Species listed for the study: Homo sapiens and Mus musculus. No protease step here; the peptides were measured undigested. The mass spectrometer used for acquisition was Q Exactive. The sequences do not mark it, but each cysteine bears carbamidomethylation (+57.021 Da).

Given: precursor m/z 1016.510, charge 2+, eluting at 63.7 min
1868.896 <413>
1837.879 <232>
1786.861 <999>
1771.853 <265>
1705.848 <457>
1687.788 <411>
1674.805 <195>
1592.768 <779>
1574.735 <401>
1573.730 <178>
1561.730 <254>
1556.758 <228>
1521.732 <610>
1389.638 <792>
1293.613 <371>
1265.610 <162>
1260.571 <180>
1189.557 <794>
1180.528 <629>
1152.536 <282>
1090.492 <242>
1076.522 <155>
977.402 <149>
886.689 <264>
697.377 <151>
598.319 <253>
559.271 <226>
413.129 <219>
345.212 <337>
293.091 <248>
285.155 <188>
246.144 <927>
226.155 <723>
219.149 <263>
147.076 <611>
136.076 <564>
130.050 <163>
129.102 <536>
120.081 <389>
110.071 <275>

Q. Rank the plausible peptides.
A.
  TEKAESESDLVAEIANVVQ | 99%

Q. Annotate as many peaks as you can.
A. 147.076 [y1], 246.144 [y2], 345.212 [y3], 559.271 [b5], 977.402 [b9], 1090.492 [b10], 1189.557 [b11], 1389.638 [b13], 1687.788 [b16], 1786.861 [b17], 130.050 [y1-NH3], 1868.896 [b18-NH3], 285.155 [int. ANV]

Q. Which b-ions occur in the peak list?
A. b5, b9, b10, b11, b13, b16 and b17.